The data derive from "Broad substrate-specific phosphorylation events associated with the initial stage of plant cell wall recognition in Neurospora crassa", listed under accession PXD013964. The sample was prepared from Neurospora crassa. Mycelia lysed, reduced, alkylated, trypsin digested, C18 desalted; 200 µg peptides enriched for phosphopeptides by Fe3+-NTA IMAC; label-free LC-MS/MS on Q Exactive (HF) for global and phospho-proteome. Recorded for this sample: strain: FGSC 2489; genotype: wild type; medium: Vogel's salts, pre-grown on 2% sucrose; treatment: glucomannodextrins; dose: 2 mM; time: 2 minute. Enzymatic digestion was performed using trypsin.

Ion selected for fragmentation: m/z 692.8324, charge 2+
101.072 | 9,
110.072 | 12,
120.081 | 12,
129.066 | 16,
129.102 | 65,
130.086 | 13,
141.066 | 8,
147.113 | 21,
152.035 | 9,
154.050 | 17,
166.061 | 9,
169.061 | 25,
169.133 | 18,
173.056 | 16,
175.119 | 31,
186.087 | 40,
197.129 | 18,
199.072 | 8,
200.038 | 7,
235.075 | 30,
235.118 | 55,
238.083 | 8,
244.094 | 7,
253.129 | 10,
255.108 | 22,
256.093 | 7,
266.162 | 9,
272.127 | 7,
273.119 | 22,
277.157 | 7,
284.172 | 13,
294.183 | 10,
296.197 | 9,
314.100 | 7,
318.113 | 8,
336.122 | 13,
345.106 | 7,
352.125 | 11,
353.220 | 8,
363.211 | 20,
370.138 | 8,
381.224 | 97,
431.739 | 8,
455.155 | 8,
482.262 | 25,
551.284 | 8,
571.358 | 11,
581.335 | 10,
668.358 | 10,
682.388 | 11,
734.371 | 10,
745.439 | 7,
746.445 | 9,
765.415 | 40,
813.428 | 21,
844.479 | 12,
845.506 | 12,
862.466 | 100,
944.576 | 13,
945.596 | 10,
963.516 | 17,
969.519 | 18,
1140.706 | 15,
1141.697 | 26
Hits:
- DGDGAGVMTSIPHK (high, 99%)
PTMs: none; Chemical formula: C57H93N17O21S; Mass error: +3.6 ppm; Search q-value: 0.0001; Source protein: Glutamate synthase [NADH] (en(am)-2, V5IN94); Residues: 93-106; Protein's organism: Neurospora crassa; Measured neutral mass: 1383.650 Da; Order not shown by the fragments: D1-G2, D3-G4, G6-V7, S10-I11
Peak assignments: Imm-H (110.072), y1-H2O (129.102), y1-NH3 (130.086), y1 (147.113), b2 (173.056), int. GAG (186.087), int. DGA (244.094), y2-H2O (266.162), y2 (284.172), b4 (345.106), y3-H2O (363.211), y3 (381.224), b6-H2O (455.155), y5 (581.335), y6 (682.388), y7 (813.428), y9 (969.519)